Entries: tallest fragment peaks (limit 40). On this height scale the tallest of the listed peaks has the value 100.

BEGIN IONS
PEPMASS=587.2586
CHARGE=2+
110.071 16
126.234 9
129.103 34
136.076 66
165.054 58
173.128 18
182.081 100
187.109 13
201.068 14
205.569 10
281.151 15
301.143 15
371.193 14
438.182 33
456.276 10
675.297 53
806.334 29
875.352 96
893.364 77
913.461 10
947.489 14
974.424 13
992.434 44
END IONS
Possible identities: {"KGDSSAEMSVY": "highly likely"}
PTMs: none
Chemical formula: C48H76N12O20S
Error: +0.6 ppm
Explained intensity: 71%
Bond coverage: 4 of 10
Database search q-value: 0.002
Protein match: Mitogen-activated protein kinase kinase kinase 20 (MAP3K20, Q9NYL2)
Position in protein: 354-364
Organism: Homo sapiens
Precursor neutral mass: 1172.503 Da
Termini: one end was not made by the enzyme
Order not shown by the fragments: K1-E7
Fragment annotation: imm. Y at 136.076; y1 at 182.081; SV internal at 187.109; y2 at 281.151; b9-H2O(2+) at 438.182; b7 at 675.297; b8 at 806.334; b9-H2O at 875.352; b9 at 893.364; b10-H2O at 974.424; b10 at 992.434

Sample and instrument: Sample organism: Homo sapiens. Sample details: strain: HEK293T; material: cell lysate immunoprecipitate; genotype: overexpression of tagged ZMYND8, ubiquitin and SPOP. Enzymatic digestion was performed using trypsin. Mass spectrometer used: LTQ Orbitrap Elite. Processing: isotope clusters collapsed and converted to charge 1; other peaks left as measured.